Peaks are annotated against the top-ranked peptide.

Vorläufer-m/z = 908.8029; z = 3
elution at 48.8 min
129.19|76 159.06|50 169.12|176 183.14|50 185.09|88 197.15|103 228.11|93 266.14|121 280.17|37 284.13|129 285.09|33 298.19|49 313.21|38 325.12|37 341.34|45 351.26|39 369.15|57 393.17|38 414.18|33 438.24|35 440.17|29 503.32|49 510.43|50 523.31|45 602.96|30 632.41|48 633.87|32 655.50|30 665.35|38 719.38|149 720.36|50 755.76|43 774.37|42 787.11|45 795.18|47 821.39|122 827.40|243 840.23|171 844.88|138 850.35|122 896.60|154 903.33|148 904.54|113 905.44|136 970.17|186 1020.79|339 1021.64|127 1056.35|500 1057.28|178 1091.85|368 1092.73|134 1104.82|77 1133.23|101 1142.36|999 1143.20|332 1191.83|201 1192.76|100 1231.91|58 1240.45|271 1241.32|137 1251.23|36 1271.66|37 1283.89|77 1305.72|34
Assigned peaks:
* 284.13 = y2
* 510.43 = y4
* 850.35 = y7
* 840.23 = y14^2
* 896.60 = y15^2
* 970.17 = y16^2
* 1020.79 = y17^2
* 1056.35 = y18^2
* 1091.85 = y19^2
* 1142.36 = y20^2
* 1191.83 = y21^2
* 1240.45 = y22^2
* 827.40 = y22^3
* 1283.89 = y23^2
* 159.06 = b2
* 129.19 = y1-H2O
* 266.14 = y2-H2O
* 719.38 = y6-NH3
* 1133.23 = y20-H2O^2
* 228.11 = b3-H2O
* 325.12 = b4-H2O
* 905.44 = a10
* 720.36 = y6-NH3 M+1
Proposed peptides: {"ASSPVTAATFITENREAQNPELLHK": "99%"}
Theoretical neutral mass: 2723.3879 Da; Explained intensity: 60%; Taxon: Mus musculus; Order not shown by the fragments: A1-S2, T12-Q18, N19-E21, H24-K25

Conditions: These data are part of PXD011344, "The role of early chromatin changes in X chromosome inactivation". Sample: Mus musculus. Recorded for this sample: strain: TX1072 female embryonic stem cell line or derived clone; material: embryonic stem cell nuclear extract; extract: anti-FLAG immunoprecipitation, on-bead digest. The digest was prepared with trypsin. The measurements used Orbitrap Fusion as the mass spectrometer and HCD for fragmentation. Fragments were measured at unit resolution, so match them within 0.5 m/z.